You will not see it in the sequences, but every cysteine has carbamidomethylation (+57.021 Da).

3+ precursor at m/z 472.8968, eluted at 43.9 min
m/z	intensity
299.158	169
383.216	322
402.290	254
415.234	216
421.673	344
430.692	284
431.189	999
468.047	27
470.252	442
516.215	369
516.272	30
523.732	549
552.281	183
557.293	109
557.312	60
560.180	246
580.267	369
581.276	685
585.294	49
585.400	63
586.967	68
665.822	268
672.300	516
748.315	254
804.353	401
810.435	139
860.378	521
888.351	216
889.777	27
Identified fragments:
y3 383.216
y8++ 430.692
y4 470.252
y9++ 523.732
b5 557.312
y10++ 580.267
y6 672.300
y8 860.378
Best candidate: SGLLWGMSDSAHR
Confidence in the match: 99%
Mods: none; Molecular formula: C60H93N19O19S; Calculated mass: 1415.6616 Da; Precursor mass error: +4.9 ppm; Share of listed intensity explained: 37%; Cleavages seen: 6 of 12; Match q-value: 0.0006; Protein: NADH:ubiquinone oxidoreductase 20,9 kD-like subunit (CHLRE_06g267200v5, Q6UP28); Protein positions: 85-97; Species: Chlamydomonas reinhardtii; Neutral mass: 1415.669 Da

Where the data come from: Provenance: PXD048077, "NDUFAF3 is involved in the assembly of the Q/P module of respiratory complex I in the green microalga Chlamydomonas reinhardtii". Origin (species): Chlamydomonas reinhardtii. Sample conditions: material: purified mitochondria; extract: immunoprecipitation eluate. Enzyme used for proteolysis: trypsin. Spectra were acquired on Q Exactive.